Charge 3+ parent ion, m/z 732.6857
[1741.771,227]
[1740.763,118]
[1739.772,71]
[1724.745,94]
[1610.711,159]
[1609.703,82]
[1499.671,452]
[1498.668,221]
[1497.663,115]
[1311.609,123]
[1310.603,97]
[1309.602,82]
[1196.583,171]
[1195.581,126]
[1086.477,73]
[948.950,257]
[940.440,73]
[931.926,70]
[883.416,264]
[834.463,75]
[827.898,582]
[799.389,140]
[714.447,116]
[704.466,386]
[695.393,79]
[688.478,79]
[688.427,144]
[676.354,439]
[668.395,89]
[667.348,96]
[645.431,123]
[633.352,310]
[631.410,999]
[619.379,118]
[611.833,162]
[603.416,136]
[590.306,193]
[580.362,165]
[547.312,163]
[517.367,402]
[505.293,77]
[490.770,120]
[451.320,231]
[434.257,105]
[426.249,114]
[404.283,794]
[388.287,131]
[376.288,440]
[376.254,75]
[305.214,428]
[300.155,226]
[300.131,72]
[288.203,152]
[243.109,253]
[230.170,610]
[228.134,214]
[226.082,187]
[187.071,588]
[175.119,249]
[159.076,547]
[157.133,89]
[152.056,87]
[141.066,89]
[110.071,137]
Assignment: DAINQGMDEELERDEK[TMTpro]
Estimated confidence: very strong
Mods: a TMTpro tag on K16
Calculated monoisotopic mass: 2195.0337 Da
Matched intensity: 35%
Cleavages seen: 12 of 15
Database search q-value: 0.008
Protein: Pyruvate dehydrogenase E1 component subunit beta, mitochondrial (PDHB, P11177)
Protein's organism: Homo sapiens
Precursor neutral mass: 2195.035 Da
Order not fixed by the main ion series: D1-A2, N4-Q5, M7-D8
Ions assigned:
[1741.771,227] = ?
[1740.763,118] = ?
[1739.772,71] = ?
[1724.745,94] = ?
[1610.711,159] = ?
[1609.703,82] = ?
[1499.671,452] = ?
[1498.668,221] = ?
[1497.663,115] = ?
[1311.609,123] = ?
[1310.603,97] = ?
[1309.602,82] = ?
[1196.583,171] = ?
[1195.581,126] = ?
[1086.477,73] = ?
[948.950,257] = y13²⁺
[940.440,73] = y13-NH3²⁺
[931.926,70] = ?
[883.416,264] = y12-NH3²⁺
[834.463,75] = y4-NH3
[827.898,582] = y11²⁺
[799.389,140] = y10²⁺
[714.447,116] = ?
[704.466,386] = ?
[695.393,79] = y3
[688.478,79] = ?
[688.427,144] = ?
[676.354,439] = y8²⁺
[668.395,89] = ?
[667.348,96] = y8-H2O²⁺
[645.431,123] = ?
[633.352,310] = ?
[631.410,999] = ?
[619.379,118] = ?
[611.833,162] = y7²⁺
[603.416,136] = ?
[590.306,193] = ?
[580.362,165] = y2
[547.312,163] = y6²⁺
[517.367,402] = ?
[505.293,77] = ?
[490.770,120] = y5²⁺
[451.320,231] = y1
[434.257,105] = ?
[426.249,114] = y4²⁺
[404.283,794] = ?
[388.287,131] = ?
[376.288,440] = ?
[376.254,75] = ?
[305.214,428] = cleaved tag
[300.155,226] = b3
[300.131,72] = NQG internal
[288.203,152] = ?
[243.109,253] = ?
[230.170,610] = ?
[228.134,214] = ?
[226.082,187] = ?
[187.071,588] = b2
[175.119,249] = ?
[159.076,547] = a2
[157.133,89] = ?
[152.056,87] = ?
[141.066,89] = ?
[110.071,137] = ?

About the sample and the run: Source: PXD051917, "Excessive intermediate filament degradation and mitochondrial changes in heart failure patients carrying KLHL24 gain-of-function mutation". Sampled organism(s): Homo sapiens. Cleaved with trypsin. Recorded with HCD fragmentation (instrument: Orbitrap Exploris 480).